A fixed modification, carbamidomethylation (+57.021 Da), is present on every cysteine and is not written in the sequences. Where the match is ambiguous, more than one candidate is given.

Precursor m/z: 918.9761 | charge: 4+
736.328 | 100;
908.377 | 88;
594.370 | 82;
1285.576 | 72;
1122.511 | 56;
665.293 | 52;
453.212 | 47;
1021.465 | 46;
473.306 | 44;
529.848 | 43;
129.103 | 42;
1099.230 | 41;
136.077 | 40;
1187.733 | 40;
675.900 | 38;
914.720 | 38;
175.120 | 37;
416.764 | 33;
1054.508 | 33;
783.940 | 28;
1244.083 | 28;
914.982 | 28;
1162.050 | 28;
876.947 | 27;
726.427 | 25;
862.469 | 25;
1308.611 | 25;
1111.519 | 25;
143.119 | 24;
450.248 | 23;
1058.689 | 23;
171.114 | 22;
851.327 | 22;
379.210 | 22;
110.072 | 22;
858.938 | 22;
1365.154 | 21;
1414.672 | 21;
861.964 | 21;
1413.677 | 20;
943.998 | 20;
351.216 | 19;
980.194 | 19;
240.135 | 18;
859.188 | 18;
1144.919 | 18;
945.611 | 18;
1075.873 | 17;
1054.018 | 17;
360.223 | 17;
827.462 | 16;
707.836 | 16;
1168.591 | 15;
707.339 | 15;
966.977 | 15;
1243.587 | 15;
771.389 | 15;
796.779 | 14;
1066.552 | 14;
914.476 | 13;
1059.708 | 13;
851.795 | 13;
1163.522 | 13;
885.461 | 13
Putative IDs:
* GLAHAIRLLLEYTDSSYVEKKYTLGDAPDYDR - 99%
Modifications: none
Mass error: +7.7 ppm
Explained intensity: 77%
Bond coverage: 23 of 31
Protein: Glutathione S-transferase Mu 5 (GSTM5, P46439)
Position in protein: 12-43
Neutral mass: 3671.875 Da
Peak labels: y1 (175.120) | y3 (453.212) | y5 (665.293) | y6 (736.328) | y8 (908.377) | y9 (1021.465) | y10 (1122.511) | y11 (1285.576) | y12 (1413.677) | y12^2 (707.339) | y13^2 (771.389) | y16^2 (966.977) | y18^2 (1054.018) | y19^2 (1111.519) | y20^2 (1162.050) | y21^2 (1243.587) | b2 (171.114) | b4 (379.210) | b5 (450.248) | b7^2 (360.223) | b8^2 (416.764) | b9 (945.611) | b9^2 (473.306) | b10 (1058.689) | b10^2 (529.848) | b11 (1187.733) | b11^2 (594.370) | b12^2 (675.900) | b13^2 (726.427) | b14^2 (783.940) | b15^2 (827.462) | b19^2 (1066.552) | b21^3 (796.779) | b7-H2O^2 (351.216) | b16-H2O^2 (861.964) | b16-NH3^2 (862.469) | b17-NH3^2 (943.998) | a2 (143.119) | prec-H2O^4 (914.476) | prec-NH3^4 (914.720) | Imm-H (110.072) | Imm-Y (136.077) | y12^2 iso1 (707.836) | y21^2 iso1 (1244.083) | y12 iso1 (1414.672)

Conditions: Biological source: Homo sapiens. Digestion protease: trypsin. The fragments were produced by HCD.